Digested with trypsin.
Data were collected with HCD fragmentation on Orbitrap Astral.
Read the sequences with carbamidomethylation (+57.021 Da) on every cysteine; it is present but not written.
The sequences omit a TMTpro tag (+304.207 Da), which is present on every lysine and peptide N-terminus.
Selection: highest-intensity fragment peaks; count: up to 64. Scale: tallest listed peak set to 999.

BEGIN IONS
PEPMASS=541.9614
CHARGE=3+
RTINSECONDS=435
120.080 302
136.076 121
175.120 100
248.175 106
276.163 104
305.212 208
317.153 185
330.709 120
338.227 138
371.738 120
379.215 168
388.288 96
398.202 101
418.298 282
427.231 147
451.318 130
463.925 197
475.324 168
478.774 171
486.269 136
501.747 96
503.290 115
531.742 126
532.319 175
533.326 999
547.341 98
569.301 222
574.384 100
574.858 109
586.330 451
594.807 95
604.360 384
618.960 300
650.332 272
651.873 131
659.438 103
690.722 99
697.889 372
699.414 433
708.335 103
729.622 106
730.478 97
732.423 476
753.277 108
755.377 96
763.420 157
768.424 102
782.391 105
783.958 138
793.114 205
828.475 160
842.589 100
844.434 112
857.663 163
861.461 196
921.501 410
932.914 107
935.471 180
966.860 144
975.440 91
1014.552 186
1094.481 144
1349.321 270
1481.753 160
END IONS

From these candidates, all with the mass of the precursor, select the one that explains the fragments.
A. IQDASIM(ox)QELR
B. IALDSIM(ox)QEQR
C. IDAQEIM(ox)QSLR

C, IDAQEIM(ox)QSLR. Count the b and y ions that match: 3 for A, 2 for B and 9 for C.

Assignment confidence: almost certain, 99%
Explained peaks: 533.326 is b2, 732.423 is b4, 586.330 is y5-CH4SO, 699.414 is y6-CH4SO, 604.360 is b3, 418.298 is b1, 650.332 is y5, 305.212 is tag ion, 861.461 is b5, 317.153 is y5-NH3++, 763.420 is y6, 486.269 is y4-NH3, 503.290 is y4, 844.434 is b5-NH3, 175.120 is y1, 501.747 is y8-H2O++